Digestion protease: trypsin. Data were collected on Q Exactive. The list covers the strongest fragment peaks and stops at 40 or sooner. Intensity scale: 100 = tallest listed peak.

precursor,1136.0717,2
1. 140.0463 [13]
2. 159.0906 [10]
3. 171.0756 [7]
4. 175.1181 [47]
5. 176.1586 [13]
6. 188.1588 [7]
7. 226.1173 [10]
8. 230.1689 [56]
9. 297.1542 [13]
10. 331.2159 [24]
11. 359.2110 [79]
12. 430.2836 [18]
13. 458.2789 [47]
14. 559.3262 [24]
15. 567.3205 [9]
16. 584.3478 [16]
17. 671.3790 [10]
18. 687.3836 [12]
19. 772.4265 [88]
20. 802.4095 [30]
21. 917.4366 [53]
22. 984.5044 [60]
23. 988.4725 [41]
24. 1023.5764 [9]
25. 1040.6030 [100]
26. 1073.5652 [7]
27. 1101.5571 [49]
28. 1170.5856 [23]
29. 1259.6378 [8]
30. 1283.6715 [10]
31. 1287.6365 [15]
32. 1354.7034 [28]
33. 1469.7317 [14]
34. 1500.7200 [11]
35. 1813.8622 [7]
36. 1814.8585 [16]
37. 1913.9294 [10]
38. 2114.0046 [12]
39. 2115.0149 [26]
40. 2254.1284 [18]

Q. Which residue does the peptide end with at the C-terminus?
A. Arginine (R).

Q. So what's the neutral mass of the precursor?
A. 2270.129 Da [(m/z − 1.00728) × 2].

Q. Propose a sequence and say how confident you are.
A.
* [+229.1629]-EVTQDDALWPDTSPQAIR (confident)

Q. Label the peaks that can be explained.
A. 159.09 [immonium W] | 175.12 [y1] | 226.12 [internal-PQ] | 230.17 [whole tag] | 297.15 [internal-PQA] | 331.22 [a1] | 359.21 [b1] | 430.28 [a2] | 458.28 [b2] | 559.33 [b3] | 567.32 [y5-NH3] | 584.35 [y5] | 671.38 [y6] | 687.38 [b4] | 772.43 [y7] | 802.41 [b5] | 917.44 [b6] | 984.50 [y9] | 988.47 [b7] | 1073.57 [a8] | 1101.56 [b8] | 1170.59 [y10] | 1259.64 [a9] | 1283.67 [y11] | 1287.64 [b9] | 1354.70 [y12] | 1469.73 [y13] | 1813.86 [y16]